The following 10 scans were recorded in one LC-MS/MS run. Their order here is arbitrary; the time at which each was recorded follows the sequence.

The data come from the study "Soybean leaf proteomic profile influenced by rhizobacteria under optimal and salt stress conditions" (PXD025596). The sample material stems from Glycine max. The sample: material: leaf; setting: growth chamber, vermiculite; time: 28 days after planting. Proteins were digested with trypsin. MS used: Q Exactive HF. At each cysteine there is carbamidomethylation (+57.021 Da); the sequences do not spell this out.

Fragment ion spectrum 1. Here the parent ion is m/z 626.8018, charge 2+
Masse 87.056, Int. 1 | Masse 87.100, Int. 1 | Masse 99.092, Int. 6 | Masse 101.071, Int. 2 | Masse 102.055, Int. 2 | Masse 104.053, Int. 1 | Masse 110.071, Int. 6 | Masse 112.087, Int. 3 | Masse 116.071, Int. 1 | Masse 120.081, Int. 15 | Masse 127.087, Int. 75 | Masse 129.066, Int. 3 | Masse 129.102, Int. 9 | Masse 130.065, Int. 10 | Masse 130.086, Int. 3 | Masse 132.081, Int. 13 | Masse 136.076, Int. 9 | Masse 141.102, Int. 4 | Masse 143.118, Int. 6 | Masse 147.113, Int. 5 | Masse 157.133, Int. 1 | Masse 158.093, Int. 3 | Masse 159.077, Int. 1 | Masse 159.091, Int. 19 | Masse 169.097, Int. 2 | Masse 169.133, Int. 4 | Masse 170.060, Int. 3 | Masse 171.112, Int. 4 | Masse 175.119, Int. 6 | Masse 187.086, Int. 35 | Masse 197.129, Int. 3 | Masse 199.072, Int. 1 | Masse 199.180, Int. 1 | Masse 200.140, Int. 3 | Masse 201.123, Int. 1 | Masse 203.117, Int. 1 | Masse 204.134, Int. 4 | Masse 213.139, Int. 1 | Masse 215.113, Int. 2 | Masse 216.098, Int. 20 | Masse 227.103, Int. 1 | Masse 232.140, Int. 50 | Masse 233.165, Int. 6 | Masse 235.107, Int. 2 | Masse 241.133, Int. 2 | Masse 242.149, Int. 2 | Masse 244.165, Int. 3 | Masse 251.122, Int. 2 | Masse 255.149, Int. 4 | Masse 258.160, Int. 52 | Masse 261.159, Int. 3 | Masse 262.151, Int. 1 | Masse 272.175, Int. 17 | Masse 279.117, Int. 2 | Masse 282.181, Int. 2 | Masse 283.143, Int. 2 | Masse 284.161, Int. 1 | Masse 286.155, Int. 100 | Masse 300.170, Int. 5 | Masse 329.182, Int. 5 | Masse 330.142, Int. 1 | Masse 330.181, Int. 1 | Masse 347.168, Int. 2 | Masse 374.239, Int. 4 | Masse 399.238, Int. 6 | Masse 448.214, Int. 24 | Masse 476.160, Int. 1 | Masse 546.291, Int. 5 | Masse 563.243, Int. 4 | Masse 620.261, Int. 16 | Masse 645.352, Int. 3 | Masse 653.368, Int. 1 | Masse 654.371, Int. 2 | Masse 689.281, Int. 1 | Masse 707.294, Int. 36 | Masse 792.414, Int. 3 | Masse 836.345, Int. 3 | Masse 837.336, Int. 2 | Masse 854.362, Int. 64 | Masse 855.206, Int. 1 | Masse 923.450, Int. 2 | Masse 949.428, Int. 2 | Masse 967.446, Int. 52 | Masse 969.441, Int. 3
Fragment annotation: immonium R-NH3 112.087; immonium F 120.081; y1-NH3 158.093; immonium W 159.091; y1 175.119; y2-NH3 215.113; y2 232.140; IF-CO internal 233.165; FS internal 235.107; a2 258.160; IF internal 261.159; WI-CO internal 272.175; b2 286.155; WI internal 300.170; y3-NH3 330.142; y3 347.168; b3 399.238; y4 448.214; y5 563.243; y6 620.261; y7-H2O 689.281; y7 707.294; y8-H2O 836.345; y8-NH3 837.336; y8 854.362; y9-H2O 949.428; y9 967.446
Possible sequences:
#1 VWIFSGDTDGR, confident, 99%
tR = 96.5 min

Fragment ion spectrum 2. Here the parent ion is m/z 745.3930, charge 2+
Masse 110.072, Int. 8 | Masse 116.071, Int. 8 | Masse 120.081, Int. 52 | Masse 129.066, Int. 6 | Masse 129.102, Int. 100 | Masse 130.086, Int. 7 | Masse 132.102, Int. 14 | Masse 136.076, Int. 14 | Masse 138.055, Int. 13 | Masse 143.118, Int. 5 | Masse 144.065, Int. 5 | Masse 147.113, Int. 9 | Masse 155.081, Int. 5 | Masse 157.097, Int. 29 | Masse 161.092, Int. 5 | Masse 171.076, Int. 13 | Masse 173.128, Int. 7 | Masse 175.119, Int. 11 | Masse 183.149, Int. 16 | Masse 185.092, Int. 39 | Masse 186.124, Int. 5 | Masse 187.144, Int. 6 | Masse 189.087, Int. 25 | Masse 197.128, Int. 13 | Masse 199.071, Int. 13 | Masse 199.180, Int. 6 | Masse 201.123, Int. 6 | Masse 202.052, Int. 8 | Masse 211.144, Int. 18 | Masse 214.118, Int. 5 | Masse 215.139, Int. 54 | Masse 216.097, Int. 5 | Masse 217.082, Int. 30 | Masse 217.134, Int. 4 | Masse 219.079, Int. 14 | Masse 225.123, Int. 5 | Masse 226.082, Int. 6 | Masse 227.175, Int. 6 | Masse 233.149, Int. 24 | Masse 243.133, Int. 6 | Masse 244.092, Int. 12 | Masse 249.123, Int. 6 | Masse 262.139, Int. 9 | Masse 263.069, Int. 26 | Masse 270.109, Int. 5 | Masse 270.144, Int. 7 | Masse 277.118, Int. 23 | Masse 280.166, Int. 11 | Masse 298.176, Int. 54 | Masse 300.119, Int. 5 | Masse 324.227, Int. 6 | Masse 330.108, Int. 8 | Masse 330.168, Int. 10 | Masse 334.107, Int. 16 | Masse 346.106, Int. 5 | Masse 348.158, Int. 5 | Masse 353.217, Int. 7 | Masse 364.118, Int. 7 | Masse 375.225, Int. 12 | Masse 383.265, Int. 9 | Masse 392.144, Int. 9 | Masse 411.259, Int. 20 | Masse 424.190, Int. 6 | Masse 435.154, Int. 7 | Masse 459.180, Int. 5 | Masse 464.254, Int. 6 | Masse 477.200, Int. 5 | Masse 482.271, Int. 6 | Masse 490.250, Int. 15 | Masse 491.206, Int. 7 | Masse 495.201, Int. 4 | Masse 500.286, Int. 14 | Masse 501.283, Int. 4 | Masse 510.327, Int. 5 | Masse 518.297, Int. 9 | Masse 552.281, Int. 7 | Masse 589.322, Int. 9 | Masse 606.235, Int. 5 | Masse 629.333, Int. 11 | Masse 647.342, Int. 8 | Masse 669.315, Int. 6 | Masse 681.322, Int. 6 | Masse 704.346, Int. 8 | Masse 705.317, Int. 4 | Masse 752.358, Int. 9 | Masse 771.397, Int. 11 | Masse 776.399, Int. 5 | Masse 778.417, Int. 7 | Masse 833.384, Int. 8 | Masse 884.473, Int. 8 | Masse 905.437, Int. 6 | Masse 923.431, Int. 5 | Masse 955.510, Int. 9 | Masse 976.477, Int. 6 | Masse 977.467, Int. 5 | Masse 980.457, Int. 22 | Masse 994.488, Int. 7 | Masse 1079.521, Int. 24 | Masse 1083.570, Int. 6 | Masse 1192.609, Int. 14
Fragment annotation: immonium F 120.081; y1-H2O 129.102; y1-NH3 130.086; y1 147.113; a2 157.097; b2 185.092; y2 262.139; b3-H2O 280.166; b3 298.176; PII internal 324.227; y3 375.225; a4 383.265; FED internal 392.144; b4 411.259; y4 490.250; b5 510.327; y5 589.322; y6 704.346; y7 833.384; y8 980.457; y9 1079.521; y10 1192.609
Possible sequences:
#1 SPIIVFEDVDLDK, confident, 99%
tR = 110.0 min

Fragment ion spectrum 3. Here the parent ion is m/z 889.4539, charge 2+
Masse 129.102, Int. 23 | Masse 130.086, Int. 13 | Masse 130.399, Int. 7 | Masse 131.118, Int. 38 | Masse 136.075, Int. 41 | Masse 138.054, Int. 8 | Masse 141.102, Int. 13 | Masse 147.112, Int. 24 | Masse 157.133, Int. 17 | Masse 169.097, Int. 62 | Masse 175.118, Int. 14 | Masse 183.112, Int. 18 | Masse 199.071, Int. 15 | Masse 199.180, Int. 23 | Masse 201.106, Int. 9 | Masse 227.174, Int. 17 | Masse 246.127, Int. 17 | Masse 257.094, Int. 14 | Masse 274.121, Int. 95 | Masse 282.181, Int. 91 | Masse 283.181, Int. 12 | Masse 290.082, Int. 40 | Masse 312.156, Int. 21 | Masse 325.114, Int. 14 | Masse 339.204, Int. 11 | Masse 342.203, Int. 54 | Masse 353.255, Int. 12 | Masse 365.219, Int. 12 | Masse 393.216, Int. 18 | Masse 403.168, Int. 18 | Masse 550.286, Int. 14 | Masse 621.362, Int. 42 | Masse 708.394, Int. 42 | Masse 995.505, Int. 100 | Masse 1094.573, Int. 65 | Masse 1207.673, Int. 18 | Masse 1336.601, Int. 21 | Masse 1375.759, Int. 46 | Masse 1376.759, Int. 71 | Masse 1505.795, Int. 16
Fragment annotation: y1-H2O 129.102; y1-NH3 130.086; immonium Y 136.075; PA-CO internal 141.102; y1 147.112; PA internal 169.097; a2 246.127; b2 274.121; PAL internal 282.181; CE internal 290.082; b3 403.168; y5 621.362; y6 708.394; y9 995.505; y10 1094.573; y11 1207.673; y13 1375.759; y13 M+1 1376.759
Possible sequences:
#1 LCEPALVATDSPTYIK, confident, 99%
tR = 93.4 min

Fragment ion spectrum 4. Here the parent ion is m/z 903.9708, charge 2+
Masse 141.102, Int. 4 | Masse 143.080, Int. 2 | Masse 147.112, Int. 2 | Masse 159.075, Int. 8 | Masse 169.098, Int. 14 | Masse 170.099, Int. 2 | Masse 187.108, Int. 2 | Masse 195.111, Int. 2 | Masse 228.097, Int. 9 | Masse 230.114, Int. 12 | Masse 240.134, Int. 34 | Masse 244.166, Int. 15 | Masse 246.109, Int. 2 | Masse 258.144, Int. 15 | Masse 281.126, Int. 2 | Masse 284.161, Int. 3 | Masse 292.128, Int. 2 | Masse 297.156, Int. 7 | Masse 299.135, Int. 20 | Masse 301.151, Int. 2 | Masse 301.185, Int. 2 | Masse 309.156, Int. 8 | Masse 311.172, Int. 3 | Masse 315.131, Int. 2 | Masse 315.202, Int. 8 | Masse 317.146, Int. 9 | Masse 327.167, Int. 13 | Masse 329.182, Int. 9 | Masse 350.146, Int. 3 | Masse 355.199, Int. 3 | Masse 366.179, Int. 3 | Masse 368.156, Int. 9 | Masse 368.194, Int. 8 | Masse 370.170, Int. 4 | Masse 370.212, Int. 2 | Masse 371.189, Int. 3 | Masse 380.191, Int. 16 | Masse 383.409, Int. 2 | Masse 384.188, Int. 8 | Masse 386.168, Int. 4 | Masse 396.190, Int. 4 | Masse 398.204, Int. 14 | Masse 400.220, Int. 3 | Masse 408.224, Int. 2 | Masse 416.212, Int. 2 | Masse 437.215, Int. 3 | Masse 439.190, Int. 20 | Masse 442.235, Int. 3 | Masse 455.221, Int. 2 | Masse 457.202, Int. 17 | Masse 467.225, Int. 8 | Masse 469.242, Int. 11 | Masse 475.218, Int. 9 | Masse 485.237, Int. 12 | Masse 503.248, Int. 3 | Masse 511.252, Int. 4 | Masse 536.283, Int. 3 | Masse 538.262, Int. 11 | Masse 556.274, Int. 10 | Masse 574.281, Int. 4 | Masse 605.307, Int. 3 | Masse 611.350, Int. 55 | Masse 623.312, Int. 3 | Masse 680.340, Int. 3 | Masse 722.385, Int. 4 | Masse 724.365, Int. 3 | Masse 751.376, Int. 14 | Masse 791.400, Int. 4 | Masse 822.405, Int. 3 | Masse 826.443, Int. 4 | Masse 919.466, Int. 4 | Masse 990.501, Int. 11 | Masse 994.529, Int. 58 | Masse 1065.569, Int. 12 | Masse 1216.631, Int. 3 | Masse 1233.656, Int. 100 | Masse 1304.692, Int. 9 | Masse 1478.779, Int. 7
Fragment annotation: AA internal 143.080; y1 147.112; SA internal 159.075; b2-H2O 169.098; b2-H2O M+1 170.099; b2 187.108; ASS-H2O internal 228.097; SAA internal 230.114; b3-H2O 240.134; y2 244.166; ASS internal 246.109; b3 258.144; QPA internal 297.156; a4 301.185; b4-H2O 311.172; y3 315.202; SAAS internal 317.146; SAPA internal 327.167; b4 329.182; PAQA internal 368.194; PASQ internal 384.188; b5-H2O 398.204; PAAPA internal 408.224; b5 416.212; b6-H2O 485.237; b6 503.248; b7-H2O 556.274; b7 574.281; y6 611.350; y7-NH3 722.385; b9-H2O 724.365; y8 826.443; y10 994.529; y11 1065.569; y13-NH3 1216.631; y13 1233.656; y14 1304.692
Possible sequences:
#1 VSAASSAPAAPASQPAQAPK, confident, 99%
tR = 50.5 min

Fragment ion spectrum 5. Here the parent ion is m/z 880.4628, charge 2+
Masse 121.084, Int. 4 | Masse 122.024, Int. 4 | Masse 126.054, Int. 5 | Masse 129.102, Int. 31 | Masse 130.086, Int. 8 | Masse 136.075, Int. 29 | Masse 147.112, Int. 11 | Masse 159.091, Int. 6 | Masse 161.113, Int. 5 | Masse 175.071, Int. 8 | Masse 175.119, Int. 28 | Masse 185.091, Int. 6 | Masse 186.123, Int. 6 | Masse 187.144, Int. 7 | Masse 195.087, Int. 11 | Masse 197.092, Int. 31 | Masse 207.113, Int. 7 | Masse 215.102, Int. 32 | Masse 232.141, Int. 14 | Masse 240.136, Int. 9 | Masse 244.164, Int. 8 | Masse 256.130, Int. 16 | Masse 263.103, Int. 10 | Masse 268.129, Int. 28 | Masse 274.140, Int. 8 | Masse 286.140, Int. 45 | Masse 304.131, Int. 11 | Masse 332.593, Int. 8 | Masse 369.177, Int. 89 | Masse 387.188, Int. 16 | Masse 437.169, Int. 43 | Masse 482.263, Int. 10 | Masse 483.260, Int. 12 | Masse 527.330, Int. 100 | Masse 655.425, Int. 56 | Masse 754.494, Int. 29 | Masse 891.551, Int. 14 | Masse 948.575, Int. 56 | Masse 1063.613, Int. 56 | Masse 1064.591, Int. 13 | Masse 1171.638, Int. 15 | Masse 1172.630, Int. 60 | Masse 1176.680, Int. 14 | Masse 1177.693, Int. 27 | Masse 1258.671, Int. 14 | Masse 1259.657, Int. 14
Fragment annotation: b2 175.071; y1 175.119; GH internal 195.087; y2 232.141; FD internal 263.103; IDG internal 286.140; b3-H2O 304.131; b4 437.169; y5 527.330; y6 655.425; y7 754.494; y8 891.551; y9 948.575; y11 1176.680
Possible sequences:
#1 SSFDFIDGHVKPVVGR, confident, 99%
tR = 92.2 min

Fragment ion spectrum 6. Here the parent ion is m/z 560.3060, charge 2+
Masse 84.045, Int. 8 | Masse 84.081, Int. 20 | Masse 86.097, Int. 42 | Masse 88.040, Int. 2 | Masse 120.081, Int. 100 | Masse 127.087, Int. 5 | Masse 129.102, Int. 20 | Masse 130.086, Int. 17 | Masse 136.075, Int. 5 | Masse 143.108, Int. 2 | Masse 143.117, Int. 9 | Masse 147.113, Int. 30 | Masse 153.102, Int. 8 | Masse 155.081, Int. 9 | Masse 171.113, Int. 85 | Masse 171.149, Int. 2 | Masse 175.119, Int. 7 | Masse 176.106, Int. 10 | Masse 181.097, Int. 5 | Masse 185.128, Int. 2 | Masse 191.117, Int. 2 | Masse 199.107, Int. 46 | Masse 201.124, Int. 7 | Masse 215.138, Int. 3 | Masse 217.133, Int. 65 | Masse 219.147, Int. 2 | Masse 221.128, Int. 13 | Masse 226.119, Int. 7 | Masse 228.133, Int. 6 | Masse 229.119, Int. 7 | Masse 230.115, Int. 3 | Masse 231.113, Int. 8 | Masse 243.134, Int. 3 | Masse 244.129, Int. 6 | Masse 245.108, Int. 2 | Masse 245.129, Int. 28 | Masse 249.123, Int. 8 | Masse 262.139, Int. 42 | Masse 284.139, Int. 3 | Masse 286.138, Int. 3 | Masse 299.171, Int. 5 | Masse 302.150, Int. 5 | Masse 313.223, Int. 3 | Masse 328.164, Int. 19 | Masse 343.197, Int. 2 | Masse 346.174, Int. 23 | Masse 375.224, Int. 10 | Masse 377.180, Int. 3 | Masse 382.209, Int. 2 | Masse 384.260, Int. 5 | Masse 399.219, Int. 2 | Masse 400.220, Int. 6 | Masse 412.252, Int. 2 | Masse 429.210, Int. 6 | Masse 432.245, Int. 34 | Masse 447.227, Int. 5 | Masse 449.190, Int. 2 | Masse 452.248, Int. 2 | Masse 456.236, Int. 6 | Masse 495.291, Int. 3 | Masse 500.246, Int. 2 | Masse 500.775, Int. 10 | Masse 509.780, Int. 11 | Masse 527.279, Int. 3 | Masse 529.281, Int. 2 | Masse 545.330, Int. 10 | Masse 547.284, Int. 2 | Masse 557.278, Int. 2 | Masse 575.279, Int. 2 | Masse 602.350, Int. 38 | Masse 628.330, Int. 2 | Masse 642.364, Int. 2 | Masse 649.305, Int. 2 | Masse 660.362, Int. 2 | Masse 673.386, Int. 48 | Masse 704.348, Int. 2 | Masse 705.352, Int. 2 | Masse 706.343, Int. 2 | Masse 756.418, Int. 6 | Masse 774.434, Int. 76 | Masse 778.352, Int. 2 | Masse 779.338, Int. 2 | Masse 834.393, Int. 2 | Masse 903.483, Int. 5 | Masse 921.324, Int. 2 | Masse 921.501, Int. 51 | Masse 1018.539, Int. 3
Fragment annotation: immonium K-NH3 84.081; immonium L/I 86.097; immonium D 88.040; immonium F 120.081; y1-H2O 129.102; y1-NH3 130.086; y1 147.113; a2 171.113; b2-H2O 181.097; b2 199.107; LD-CO internal 201.124; PF-CO internal 217.133; FT-CO internal 221.128; GLG internal 228.133; LD internal 229.119; TAG internal 230.115; FT-H2O internal 231.113; y2-H2O 244.129; PF internal 245.129; FT internal 249.123; y2 262.139; GLD internal 286.138; AGLG internal 299.171; b3-H2O 328.164; TAGL internal 343.197; b3 346.174; y3 375.224; FTAG internal 377.180; b4-H2O 429.210; y4 432.245; b4 447.227; y9-H2O²⁺ 452.248; b5-H2O 500.246; y10-H2O²⁺ 500.775; y10²⁺ 509.780; y5 545.330; a6 547.284; b6 575.279; y6 602.350; y7 673.386; y8-H2O 756.418; y8 774.434; y9-H2O 903.483; y9 921.501
Possible sequences:
#1 TPFTAGLGLDK, confident, 99%
tR = 89.2 min

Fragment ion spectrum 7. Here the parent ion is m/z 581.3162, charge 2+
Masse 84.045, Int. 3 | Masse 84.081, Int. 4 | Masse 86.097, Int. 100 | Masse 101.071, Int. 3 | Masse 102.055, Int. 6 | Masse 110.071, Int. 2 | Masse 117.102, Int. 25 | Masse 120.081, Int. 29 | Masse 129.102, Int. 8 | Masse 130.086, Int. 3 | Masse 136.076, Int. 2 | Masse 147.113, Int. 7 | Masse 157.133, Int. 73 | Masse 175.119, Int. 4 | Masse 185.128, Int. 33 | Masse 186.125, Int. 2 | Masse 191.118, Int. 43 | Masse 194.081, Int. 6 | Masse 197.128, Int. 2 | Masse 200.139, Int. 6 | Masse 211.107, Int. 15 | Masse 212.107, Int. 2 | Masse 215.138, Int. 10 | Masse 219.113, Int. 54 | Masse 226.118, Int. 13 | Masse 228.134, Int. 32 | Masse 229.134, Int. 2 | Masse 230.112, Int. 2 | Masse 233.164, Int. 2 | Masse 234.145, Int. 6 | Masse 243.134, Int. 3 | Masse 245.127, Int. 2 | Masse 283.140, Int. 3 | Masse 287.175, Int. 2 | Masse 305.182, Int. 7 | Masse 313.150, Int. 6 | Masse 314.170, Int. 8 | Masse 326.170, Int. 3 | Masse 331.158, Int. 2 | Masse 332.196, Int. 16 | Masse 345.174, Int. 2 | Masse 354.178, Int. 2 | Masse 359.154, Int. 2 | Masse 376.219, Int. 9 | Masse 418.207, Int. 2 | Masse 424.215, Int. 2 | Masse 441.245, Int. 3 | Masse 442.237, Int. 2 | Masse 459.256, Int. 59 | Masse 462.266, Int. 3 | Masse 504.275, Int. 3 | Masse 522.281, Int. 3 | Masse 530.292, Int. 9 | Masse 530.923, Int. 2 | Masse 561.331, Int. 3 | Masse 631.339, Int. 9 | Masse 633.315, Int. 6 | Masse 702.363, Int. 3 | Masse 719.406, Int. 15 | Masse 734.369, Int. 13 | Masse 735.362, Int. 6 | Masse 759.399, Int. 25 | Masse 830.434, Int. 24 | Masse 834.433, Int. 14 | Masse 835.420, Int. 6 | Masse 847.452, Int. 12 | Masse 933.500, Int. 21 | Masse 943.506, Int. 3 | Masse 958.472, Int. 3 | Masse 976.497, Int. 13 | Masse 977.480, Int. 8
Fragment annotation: immonium Q-NH3 84.045; immonium K-NH3 84.081; immonium L/I 86.097; immonium Q 101.071; immonium F 120.081; y1-H2O 129.102; y1-NH3 130.086; y1 147.113; a2 191.118; b2 219.113; PQ internal 226.118; GAT internal 230.112; y2 234.145; PQS internal 313.150; b3 332.196; y3-NH3 345.174; y4-H2O 441.245; y4 459.256; y5 530.292; y6 631.339; y8 759.399; y9 830.434
Possible sequences:
#1 AFIAGATAPQSK, confident, 99%
Probable co-eluting peptide: AIELTEQAGTK, 2+, precursor 580.81. Ions: b2 185.128; y3 305.182; b3 314.170; y4 376.219; y5 504.275; y6 633.315; y7 734.369; y8 847.452; y9 976.497
tR = 57.1 min

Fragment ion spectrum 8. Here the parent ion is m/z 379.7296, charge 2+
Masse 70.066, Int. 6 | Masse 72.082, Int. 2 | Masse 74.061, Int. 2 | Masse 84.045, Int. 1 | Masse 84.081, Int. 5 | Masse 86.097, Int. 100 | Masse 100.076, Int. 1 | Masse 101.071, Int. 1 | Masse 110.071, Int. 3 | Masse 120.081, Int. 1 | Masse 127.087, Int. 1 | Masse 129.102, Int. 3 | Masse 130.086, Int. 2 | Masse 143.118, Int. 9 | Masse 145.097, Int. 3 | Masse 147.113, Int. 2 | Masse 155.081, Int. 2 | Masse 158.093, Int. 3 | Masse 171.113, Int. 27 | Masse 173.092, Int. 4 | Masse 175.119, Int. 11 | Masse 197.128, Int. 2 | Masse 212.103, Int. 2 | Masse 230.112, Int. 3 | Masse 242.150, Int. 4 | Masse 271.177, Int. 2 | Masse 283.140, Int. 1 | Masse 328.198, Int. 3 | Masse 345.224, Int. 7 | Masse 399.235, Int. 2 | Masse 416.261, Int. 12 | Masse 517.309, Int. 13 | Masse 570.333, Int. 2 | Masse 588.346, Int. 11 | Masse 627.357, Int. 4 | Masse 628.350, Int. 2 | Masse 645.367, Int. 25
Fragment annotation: immonium T 74.061; immonium L/I 86.097; a2 143.118; AT-CO internal 145.097; AT-H2O internal 155.081; y1-NH3 158.093; b2 171.113; AT internal 173.092; y1 175.119; GAT-H2O internal 212.103; GAT internal 230.112; b3 242.150; y2-NH3 271.177; y3-NH3 328.198; y3 345.224; y4-NH3 399.235; y4 416.261; y5 517.309; y6-H2O 570.333; y6 588.346; y7-H2O 627.357; y7 645.367
Possible sequences:
#1 LGATAGLR, confident, 99%
tR = 47.3 min

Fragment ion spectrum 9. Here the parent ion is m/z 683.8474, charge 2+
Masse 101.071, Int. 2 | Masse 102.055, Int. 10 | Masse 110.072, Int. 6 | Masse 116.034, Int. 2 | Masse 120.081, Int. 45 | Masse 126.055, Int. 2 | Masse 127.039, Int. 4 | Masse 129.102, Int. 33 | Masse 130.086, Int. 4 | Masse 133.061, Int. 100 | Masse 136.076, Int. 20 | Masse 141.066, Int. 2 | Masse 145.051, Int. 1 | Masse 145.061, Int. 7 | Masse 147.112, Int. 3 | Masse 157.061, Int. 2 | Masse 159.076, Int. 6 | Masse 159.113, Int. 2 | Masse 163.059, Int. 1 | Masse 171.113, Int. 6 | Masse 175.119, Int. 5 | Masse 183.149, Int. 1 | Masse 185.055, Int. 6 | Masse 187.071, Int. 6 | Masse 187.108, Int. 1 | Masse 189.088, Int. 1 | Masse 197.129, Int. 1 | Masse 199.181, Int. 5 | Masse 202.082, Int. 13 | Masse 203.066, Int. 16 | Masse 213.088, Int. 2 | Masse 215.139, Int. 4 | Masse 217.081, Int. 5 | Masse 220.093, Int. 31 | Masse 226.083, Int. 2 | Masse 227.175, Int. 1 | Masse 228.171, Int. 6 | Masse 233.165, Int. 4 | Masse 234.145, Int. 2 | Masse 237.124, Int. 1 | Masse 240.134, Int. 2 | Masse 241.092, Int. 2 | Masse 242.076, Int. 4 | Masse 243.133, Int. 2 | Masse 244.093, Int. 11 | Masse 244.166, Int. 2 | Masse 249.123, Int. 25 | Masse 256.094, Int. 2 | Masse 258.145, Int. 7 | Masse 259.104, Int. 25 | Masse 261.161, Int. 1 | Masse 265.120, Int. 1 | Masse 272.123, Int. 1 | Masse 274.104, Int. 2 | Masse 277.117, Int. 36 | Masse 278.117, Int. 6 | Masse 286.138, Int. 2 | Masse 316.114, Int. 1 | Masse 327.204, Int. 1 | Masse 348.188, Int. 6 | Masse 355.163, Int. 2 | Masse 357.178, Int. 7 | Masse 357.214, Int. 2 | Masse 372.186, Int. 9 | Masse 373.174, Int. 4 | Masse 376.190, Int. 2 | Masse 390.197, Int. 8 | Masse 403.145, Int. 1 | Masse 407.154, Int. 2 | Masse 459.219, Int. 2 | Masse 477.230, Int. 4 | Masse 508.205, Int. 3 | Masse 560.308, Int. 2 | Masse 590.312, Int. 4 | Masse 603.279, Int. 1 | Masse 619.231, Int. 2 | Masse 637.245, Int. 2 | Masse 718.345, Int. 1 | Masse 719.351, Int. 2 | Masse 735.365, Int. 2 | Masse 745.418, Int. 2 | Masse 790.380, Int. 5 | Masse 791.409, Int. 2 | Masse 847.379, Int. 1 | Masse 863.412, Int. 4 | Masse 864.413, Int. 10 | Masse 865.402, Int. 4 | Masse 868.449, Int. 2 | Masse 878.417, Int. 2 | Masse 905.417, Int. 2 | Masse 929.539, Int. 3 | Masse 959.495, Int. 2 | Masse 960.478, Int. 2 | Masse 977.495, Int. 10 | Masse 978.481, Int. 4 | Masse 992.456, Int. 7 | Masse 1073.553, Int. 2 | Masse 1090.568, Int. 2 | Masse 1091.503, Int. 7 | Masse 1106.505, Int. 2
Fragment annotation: immonium E 102.055; y1-NH3 116.034; y1 133.061; immonium Y 136.076; GS internal 145.061; LG internal 171.113; IL-CO internal 199.181; y2-H2O 202.082; y2-NH3 203.066; EI-CO internal 215.139; y2 220.093; NE-H2O internal 226.083; IL internal 227.175; b2 228.171; TY-CO internal 237.124; KE-H2O internal 240.134; EI internal 243.133; NE internal 244.093; KE internal 258.145; y3-H2O 259.104; TY internal 265.120; y3 277.117; NEI internal 357.178; b3 357.214; y4-H2O 372.186; y4-NH3 373.174; y4 390.197; YNE internal 407.154; ETYN internal 508.205; b6-NH3 718.345; b6 735.365; b7-NH3 847.379; b7 864.413; b8-H2O 959.495; b8-NH3 960.478; b8 977.495; y9-H2O 992.456; b9-NH3 1073.553; b9 1090.568
Possible sequences:
#1 VKETYNEILGSN, confident, 99%
tR = 72.9 min

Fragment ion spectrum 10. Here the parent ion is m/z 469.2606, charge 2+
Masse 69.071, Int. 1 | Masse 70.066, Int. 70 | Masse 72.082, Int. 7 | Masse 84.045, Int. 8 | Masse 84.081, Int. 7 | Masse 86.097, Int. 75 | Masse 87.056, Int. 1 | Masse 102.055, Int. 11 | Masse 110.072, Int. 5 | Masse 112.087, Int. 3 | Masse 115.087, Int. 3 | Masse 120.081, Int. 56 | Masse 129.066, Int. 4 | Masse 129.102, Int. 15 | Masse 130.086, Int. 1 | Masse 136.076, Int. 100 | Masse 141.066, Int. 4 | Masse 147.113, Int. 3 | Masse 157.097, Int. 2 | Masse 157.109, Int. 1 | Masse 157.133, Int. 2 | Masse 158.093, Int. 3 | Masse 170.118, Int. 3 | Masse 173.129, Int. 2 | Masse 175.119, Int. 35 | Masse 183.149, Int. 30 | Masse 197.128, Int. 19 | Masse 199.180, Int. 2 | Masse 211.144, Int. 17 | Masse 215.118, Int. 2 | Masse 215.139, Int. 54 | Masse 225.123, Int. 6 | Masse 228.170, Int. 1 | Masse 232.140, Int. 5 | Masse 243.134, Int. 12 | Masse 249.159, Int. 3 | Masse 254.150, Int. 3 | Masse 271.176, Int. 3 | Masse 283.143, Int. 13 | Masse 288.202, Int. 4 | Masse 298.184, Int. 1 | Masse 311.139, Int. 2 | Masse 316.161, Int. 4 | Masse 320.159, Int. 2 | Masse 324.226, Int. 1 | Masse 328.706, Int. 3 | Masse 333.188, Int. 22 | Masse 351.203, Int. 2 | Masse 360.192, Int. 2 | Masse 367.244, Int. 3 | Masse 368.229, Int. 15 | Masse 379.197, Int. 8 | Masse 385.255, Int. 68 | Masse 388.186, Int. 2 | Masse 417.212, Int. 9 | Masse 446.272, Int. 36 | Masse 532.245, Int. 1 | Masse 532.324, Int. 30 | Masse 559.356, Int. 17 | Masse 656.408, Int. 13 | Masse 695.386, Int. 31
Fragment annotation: immonium P 70.066; immonium E-H2O 84.045; immonium L/I 86.097; a1 102.055; immonium R-NH3 112.087; immonium F 120.081; immonium Y 136.076; y1-H2O 157.109; y1-NH3 158.093; y1 175.119; PL-CO internal 183.149; PL internal 211.144; a2 215.139; b2-H2O 225.123; b2 243.134; y2-NH3 271.176; YF-CO internal 283.143; y2 288.202; YF internal 311.139; y3-H2O 367.244; y3-NH3 368.229; y3 385.255; b3-H2O 388.186; y4 532.324; y5 695.386
Possible sequences:
#1 ELYFPLR, confident, 99%
tR = 98.4 min